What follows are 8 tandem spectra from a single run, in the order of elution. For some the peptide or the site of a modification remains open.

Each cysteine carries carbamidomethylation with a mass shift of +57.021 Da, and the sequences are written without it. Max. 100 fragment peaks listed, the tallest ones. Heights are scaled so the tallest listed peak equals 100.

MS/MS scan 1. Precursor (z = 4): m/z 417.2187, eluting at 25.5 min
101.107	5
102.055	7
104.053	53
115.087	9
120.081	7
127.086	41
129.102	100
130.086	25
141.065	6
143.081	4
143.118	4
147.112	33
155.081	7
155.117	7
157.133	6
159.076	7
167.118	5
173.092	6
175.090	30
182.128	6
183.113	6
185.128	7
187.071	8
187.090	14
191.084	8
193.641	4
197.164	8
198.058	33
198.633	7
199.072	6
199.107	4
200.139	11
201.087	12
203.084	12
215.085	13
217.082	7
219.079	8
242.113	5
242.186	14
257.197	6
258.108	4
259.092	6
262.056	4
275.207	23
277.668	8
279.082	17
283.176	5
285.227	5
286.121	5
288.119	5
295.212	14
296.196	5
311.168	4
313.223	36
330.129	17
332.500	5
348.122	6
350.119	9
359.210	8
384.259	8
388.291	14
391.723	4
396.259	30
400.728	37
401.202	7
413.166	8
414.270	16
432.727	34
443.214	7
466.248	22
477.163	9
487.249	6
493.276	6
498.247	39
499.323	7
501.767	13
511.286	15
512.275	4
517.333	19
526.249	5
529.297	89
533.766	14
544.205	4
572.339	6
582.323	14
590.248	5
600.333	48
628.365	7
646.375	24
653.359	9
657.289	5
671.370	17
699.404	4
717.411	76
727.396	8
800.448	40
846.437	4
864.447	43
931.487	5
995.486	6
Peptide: KAITDAAMM(ox)AEELKK (confidence 99%)
Chemical formula: C70H124N18O24S2
Error: -1.2 ppm
Measured neutral mass: 1664.846 Da
Fragment matches: 147.112 is y1; 275.207 is y2; 388.291 is y3; 517.333 is y4; 646.375 is y5; 717.411 is y6; 359.210 is y6 2+; 864.447 is y7; 432.727 is y7 2+; 995.486 is y8; 498.247 is y8 2+; 332.500 is y8 3+; 533.766 is y9 2+; 200.139 is b2; 313.223 is b3; 414.270 is b4; 529.297 is b5; 600.333 is b6; 671.370 is b7; 129.102 is y1-H2O; 130.086 is y1-NH3; 257.197 is y2-H2O; 499.323 is y4-H2O; 628.365 is y5-H2O; 699.404 is y6-H2O; 800.448 is y7-CH4SO; 846.437 is y7-H2O; 400.728 is y7-CH4SO 2+; 931.487 is y8-CH4SO; 466.248 is y8-CH4SO 2+; 501.767 is y9-CH4SO 2+; 182.128 is b2-H2O; 183.113 is b2-NH3; 295.212 is b3-H2O; 296.196 is b3-NH3; 396.259 is b4-H2O; 198.633 is b4-H2O 2+; 511.286 is b5-H2O; 512.275 is b5-NH3; 582.323 is b6-H2O; 653.359 is b7-H2O; 101.107 is a1; 285.227 is a3; 572.339 is a6; 115.087 is int(AA-CO); 143.081 is int(AA); 157.133 is int(AI-CO); 159.076 is int(DA-CO); 173.092 is int(AE-CO); 175.090 is int(AM-CO); 185.128 is int(AI); 187.071 is int(DA); 191.084 is int(M(ox)A-CO); 199.072 is int(TD-H2O); 201.087 is int(AE); 203.084 is int(AM); 217.082 is int(TD); 219.079 is int(M(ox)A); 242.186 is int(LK); 258.108 is int(DAA); 259.092 is int(EE); 279.082 is int(MM(ox)); 288.119 is int(TDA); 330.129 is int(AEE); 348.122 is int(M(ox)AE); 350.119 is int(AMM(ox)); 401.202 is int(AITD); 443.214 is int(AEEL); 477.163 is int(M(ox)AEE); 102.055 is immonium E; 104.053 is immonium M

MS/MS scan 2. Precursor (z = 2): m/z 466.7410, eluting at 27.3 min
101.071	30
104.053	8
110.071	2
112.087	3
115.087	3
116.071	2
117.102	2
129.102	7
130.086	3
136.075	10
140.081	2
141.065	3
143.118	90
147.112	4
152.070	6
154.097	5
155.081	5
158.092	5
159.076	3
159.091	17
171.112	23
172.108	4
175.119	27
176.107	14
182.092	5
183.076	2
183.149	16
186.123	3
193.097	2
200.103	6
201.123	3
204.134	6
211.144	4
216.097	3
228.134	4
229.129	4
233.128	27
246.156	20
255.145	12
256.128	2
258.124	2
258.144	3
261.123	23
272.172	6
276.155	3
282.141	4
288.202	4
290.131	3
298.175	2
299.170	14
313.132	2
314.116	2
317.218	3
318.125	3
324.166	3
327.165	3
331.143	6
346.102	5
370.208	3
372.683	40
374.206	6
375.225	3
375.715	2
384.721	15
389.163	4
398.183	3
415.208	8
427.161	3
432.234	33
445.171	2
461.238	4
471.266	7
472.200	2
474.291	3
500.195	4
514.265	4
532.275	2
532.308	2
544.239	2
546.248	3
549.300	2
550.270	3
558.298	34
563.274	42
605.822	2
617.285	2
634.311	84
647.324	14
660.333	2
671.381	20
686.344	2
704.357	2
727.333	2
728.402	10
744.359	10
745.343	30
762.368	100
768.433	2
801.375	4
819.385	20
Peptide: AVQAMWAR (confidence 99%)
Chemical formula: C41H65N13O10S
Error: -2.5 ppm
Measured neutral mass: 931.467 Da
Fragment matches: 175.119 is y1; 246.156 is y2; 432.234 is y3; 563.274 is y4; 282.141 is y4 2+; 634.311 is y5; 762.368 is y6; 171.112 is b2; 299.170 is b3; 370.208 is b4; 158.092 is y1-NH3; 229.129 is y2-NH3; 415.208 is y3-NH3; 546.248 is y4-NH3; 617.285 is y5-NH3; 745.343 is y6-NH3; 143.118 is a2; 172.108 is int(QA-CO); 200.103 is int(QA); 228.134 is int(VQ); 258.124 is int(WA); 290.131 is int(MW-CO); 318.125 is int(MW); 331.143 is int(QAM); 389.163 is int(AMW); 101.071 is immonium Q; 104.053 is immonium M; 112.087 is immonium R-NH3; 159.091 is immonium W

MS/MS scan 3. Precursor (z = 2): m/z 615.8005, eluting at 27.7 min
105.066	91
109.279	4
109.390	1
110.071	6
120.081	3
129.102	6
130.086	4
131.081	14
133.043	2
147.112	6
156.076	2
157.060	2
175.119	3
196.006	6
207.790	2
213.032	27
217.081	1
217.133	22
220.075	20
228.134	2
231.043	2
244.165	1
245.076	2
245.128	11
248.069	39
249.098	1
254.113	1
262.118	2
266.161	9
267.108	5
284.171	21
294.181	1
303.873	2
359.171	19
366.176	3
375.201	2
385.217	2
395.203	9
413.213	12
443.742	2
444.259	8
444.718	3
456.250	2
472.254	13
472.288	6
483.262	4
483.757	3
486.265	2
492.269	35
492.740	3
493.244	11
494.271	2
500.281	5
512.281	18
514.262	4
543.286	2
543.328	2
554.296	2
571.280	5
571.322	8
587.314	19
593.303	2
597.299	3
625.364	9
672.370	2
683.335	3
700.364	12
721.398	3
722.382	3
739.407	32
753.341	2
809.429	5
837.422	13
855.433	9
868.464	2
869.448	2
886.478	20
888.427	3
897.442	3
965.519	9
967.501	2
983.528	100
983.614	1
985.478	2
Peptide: SCPFNIVEHK (confidence 99%)
Chemical formula: C54H83N15O16S
Error: +0.1 ppm
Measured neutral mass: 1229.586 Da
Fragment matches: 147.112 is y1; 284.171 is y2; 413.213 is y3; 512.281 is y4; 625.364 is y5; 739.407 is y6; 886.478 is y7; 443.742 is y7 2+; 983.528 is y8; 492.269 is y8 2+; 248.069 is b2; 129.102 is y1-H2O; 130.086 is y1-NH3; 266.161 is y2-H2O; 395.203 is y3-H2O; 494.271 is y4-H2O; 721.398 is y6-H2O; 722.382 is y6-NH3; 868.464 is y7-H2O; 869.448 is y7-NH3; 965.519 is y8-H2O; 483.262 is y8-H2O 2+; 483.757 is y8-NH3 2+; 220.075 is a2; 217.133 is int(PF-CO); 228.134 is int(NI); 245.128 is int(PF); 249.098 is int(EH-H2O); 262.118 is int(FN); 267.108 is int(EH); 359.171 is int(PFN); 366.176 is int(VEH); 375.201 is int(FNI); 472.254 is int(PFNI); 571.322 is int(PFNIV); 700.364 is int(PFNIVE); 110.071 is immonium H; 120.081 is immonium F; 133.043 is immonium C(cam)

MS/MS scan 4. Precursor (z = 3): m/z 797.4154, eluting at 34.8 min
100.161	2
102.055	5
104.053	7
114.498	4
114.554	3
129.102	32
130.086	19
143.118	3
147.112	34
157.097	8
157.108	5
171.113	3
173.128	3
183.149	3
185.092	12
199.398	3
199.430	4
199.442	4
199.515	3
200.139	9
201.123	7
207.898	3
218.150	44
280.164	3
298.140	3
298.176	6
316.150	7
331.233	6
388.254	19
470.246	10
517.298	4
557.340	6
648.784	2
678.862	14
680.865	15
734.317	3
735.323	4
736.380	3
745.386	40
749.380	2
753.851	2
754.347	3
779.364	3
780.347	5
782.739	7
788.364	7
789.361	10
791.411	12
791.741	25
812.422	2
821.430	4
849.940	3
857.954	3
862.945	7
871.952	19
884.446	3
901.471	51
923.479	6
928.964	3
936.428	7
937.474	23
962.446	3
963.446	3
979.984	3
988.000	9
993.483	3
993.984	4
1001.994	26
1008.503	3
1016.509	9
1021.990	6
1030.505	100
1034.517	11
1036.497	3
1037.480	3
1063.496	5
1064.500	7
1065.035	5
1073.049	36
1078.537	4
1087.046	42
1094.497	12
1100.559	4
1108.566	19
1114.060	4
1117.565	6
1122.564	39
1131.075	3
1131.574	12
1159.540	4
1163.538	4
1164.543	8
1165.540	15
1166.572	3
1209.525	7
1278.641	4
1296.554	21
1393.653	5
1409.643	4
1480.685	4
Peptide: RSITVTQDEGIRPSTTMEGLAK (confidence 99%)
Chemical formula: C99H172N30O36S
Error: -1.2 ppm
Measured neutral mass: 2389.224 Da
Fragment matches: 147.112 is y1; 218.150 is y2; 331.233 is y3; 388.254 is y4; 517.298 is y5; 749.380 is y7; 1034.517 is y10; 680.865 is y13 2+; 745.386 is y14 2+; 1117.565 is y21 2+; 557.340 is b5; 901.471 is b8; 1030.505 is b9; 678.862 is b12 2+; 821.430 is b15 2+; 871.952 is b16 2+; 1001.994 is b18 2+; 1087.046 is b20 2+; 1122.564 is b21 2+; 129.102 is y1-H2O; 130.086 is y1-NH3; 200.139 is y2-H2O; 201.123 is y2-NH3; 1016.509 is y10-H2O; 736.380 is y14-H2O 2+; 1008.503 is y19-H2O 2+; 1108.566 is y21-H2O 2+; 884.446 is b8-NH3; 812.422 is b15-H2O 2+; 862.945 is b16-H2O 2+; 928.964 is b17-NH3 2+; 993.483 is b18-NH3 2+; 1021.990 is b19-NH3 2+; 1078.537 is b20-NH3 2+; 1114.060 is b21-NH3 2+; 791.411 is prec-H2O 3+; 791.741 is prec-NH3 3+; 143.118 is int(GI-CO); 157.097 is int(PS-CO); 171.113 is int(GI); 185.092 is int(PS); 102.055 is immonium E; 104.053 is immonium M; 993.984 is b18-NH3 2+ M+1

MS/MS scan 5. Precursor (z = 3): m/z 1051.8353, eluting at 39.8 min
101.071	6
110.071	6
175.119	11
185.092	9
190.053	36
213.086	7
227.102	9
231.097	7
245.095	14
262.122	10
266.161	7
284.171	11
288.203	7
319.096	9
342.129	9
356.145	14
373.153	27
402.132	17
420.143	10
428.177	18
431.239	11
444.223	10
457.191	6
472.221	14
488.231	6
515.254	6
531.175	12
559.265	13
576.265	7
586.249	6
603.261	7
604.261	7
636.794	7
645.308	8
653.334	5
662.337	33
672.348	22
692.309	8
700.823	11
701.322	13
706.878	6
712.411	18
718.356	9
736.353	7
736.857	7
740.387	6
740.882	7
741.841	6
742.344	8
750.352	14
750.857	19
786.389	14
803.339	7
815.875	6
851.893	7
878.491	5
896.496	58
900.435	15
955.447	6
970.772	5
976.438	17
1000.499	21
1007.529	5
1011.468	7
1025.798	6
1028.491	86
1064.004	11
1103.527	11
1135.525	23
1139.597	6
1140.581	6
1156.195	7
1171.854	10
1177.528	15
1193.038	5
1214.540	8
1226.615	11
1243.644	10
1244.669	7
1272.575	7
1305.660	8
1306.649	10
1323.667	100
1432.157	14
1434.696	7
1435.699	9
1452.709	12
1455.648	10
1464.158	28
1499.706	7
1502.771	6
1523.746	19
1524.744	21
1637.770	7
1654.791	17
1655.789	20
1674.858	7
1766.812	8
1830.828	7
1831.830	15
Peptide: MREAALNNQPM(ox)QVMAEPSNEPSPALFHK (confidence 99%)
Chemical formula: C134H213N39O43S3
Error: -0.0 ppm
Measured neutral mass: 3152.484 Da
Fragment matches: 284.171 is y2; 431.239 is y3; 712.411 is y6; 896.496 is y8; 1226.615 is y11; 1323.667 is y12; 662.337 is y12 2+; 1452.709 is y13; 1523.746 is y14; 1654.791 is y15; 488.231 is b4; 559.265 is b5; 672.348 is b6; 786.389 is b7; 900.435 is b8; 1028.491 is b9; 1272.575 is b11; 636.794 is b11 2+; 700.823 is b12 2+; 1499.706 is b13; 750.352 is b13 2+; 815.875 is b14 2+; 1830.828 is b16; 266.161 is y2-H2O; 878.491 is y8-H2O; 1007.529 is y9-H2O; 1305.660 is y12-H2O; 1306.649 is y12-NH3; 653.334 is y12-H2O 2+; 1434.696 is y13-H2O; 1637.770 is y15-NH3; 1011.468 is b9-NH3; 692.309 is b12-NH3 2+; 1435.699 is b13-CH4SO; 741.841 is b13-NH3 2+; 1000.499 is a9; 185.092 is int(PS); 227.102 is int(EP); 245.095 is int(PM(ox)); 373.153 is int(QPM(ox)); 428.177 is int(EPSN); 472.221 is int(PM(ox)QV); 603.261 is int(PM(ox)QVM); 101.071 is immonium Q; 110.071 is immonium H; 701.322 is b12 2+ M+1; 742.344 is b13-NH3 2+ M+1; 750.857 is b13 2+ M+1; 1524.744 is y14 M+1; 1655.789 is y15 M+1; 1831.830 is b16 M+1

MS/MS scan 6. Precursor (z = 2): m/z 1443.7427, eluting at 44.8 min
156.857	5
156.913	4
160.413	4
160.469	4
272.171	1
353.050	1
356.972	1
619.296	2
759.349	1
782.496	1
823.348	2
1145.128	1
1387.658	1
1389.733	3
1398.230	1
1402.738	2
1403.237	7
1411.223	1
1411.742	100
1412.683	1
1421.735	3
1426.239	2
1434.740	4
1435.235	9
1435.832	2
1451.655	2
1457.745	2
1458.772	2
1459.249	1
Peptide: AHNM(ox)AGPGAPVTTTEPVTVQEILQRPR (confidence 60%); alternatively other (confidence 40%)
Measured neutral mass: 2885.471 Da
Fragment matches: 272.171 is y2; 782.496 is y6; 1435.832 is y12; 1145.128 is y21 2+; 823.348 is b9; 1451.655 is b15; 759.349 is b9-CH4SO; 1387.658 is b15-CH4SO; 1411.742 is prec-CH4SO 2+; 1434.740 is prec-H2O 2+; 1435.235 is prec-NH3 2+

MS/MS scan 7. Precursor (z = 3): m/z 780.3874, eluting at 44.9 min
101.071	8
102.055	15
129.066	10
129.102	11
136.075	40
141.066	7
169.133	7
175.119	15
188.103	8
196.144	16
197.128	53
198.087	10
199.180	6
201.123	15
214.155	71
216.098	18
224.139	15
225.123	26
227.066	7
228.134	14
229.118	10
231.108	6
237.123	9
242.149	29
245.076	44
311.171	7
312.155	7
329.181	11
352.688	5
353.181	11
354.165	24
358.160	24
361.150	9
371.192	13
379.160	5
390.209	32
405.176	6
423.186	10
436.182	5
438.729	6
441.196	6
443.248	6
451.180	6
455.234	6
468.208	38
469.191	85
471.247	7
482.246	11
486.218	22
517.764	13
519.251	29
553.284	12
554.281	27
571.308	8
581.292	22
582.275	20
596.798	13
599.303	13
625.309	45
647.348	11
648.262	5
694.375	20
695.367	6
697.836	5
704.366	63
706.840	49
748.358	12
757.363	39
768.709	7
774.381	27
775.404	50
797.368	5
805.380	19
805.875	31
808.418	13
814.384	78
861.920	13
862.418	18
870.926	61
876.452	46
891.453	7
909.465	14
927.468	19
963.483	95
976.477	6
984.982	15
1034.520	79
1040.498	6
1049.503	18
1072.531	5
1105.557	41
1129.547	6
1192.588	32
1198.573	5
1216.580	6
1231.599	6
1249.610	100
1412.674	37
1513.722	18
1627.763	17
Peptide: QLEDIINTYGSAASTAGKEGSAR (confidence 99%)
Chemical formula: C97H159N29O38
Error: +0.1 ppm
Measured neutral mass: 2338.140 Da
Fragment matches: 175.119 is y1; 390.209 is y4; 519.251 is y5; 647.348 is y6; 704.366 is y7; 352.688 is y7 2+; 775.404 is y8; 876.452 is y9; 438.729 is y9 2+; 963.483 is y10; 482.246 is y10 2+; 1034.520 is y11; 517.764 is y11 2+; 1105.557 is y12; 553.284 is y12 2+; 1192.588 is y13; 596.798 is y13 2+; 1249.610 is y14; 625.309 is y14 2+; 1412.674 is y15; 706.840 is y15 2+; 1513.722 is y16; 757.363 is y16 2+; 1627.763 is y17; 814.384 is y17 2+; 870.926 is y18 2+; 984.982 is y20 2+; 1049.503 is y21 2+; 242.149 is b2; 371.192 is b3; 486.218 is b4; 599.303 is b5; 927.468 is b8; 1231.599 is y14-H2O; 697.836 is y15-H2O 2+; 748.358 is y16-H2O 2+; 805.380 is y17-H2O 2+; 805.875 is y17-NH3 2+; 861.920 is y18-H2O 2+; 862.418 is y18-NH3 2+; 976.477 is y20-NH3 2+; 1040.498 is y21-H2O 2+; 224.139 is b2-H2O; 225.123 is b2-NH3; 353.181 is b3-H2O; 354.165 is b3-NH3; 468.208 is b4-H2O; 469.191 is b4-NH3; 581.292 is b5-H2O; 582.275 is b5-NH3; 694.375 is b6-H2O; 808.418 is b7-H2O; 909.465 is b8-H2O; 1072.531 is b9-H2O; 1129.547 is b10-H2O; 1216.580 is b11-H2O; 101.071 is a1; 214.155 is a2; 571.308 is a5; 774.381 is prec-H2O 3+; 129.066 is int(AG); 188.103 is int(NT-CO); 198.087 is int(NT-H2O); 201.123 is int(DI-CO); 216.098 is int(NT); 227.066 is int(ED-H2O); 228.134 is int(IN); 229.118 is int(DI); 245.076 is int(ED); 311.171 is int(INT-H2O); 329.181 is int(INT); 358.160 is int(LED); 361.150 is int(NTY-H2O); 379.160 is int(NTY); 436.182 is int(NTYG); 471.247 is int(LEDI); 102.055 is immonium E; 136.075 is immonium Y

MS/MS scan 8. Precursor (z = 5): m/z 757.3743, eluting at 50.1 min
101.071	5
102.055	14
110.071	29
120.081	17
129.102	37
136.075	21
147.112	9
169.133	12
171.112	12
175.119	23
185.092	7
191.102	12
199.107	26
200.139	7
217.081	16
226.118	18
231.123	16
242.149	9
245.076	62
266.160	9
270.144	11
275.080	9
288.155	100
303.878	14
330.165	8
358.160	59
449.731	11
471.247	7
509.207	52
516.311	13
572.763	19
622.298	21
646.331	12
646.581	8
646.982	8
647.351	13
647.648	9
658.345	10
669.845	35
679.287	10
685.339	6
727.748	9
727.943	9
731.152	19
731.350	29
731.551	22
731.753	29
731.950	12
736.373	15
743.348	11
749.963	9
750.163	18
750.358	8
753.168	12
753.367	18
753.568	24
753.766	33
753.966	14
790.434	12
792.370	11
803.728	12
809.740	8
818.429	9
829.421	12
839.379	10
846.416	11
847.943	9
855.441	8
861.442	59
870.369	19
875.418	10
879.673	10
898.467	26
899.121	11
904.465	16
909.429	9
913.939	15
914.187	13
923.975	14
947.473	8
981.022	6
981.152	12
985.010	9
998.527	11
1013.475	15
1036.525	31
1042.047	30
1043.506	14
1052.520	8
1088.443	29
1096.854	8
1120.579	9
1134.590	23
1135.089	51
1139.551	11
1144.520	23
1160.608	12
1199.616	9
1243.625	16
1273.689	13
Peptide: HNLFEDNM(ox)ALPSESVSSLTDLKPPTGSNQASPARR (confidence 90%)
Chemical formula: C159H256N48O57S
Error: +0.6 ppm
Measured neutral mass: 3781.835 Da
Fragment matches: 175.119 is y1; 669.845 is y13 2+; 790.434 is y15 2+; 847.943 is y16 2+; 898.467 is y17 2+; 998.527 is y19 2+; 1042.047 is y20 2+; 1135.089 is y22 2+; 1199.616 is y23 2+; 861.442 is y25 3+; 870.369 is b7; 509.207 is b8 2+; 1088.443 is b9; 753.766 is prec-H2O 5+; 753.966 is prec-NH3 5+; 270.144 is int(SSL-H2O); 288.155 is int(SSL); 330.165 is int(LTD); 101.071 is immonium Q; 102.055 is immonium E; 110.071 is immonium H; 120.081 is immonium F

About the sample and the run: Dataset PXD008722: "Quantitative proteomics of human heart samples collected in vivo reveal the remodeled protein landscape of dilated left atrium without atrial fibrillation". The sample material stems from Homo sapiens. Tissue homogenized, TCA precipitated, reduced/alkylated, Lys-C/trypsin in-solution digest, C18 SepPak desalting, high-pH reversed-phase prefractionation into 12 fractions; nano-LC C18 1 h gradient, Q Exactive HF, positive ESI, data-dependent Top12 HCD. Recorded for this sample: material: right atrium biopsy; clinical group: mitral valve regurgitation; fraction: 12. Proteolysis was carried out with trypsin. MS/MS fragmentation: HCD.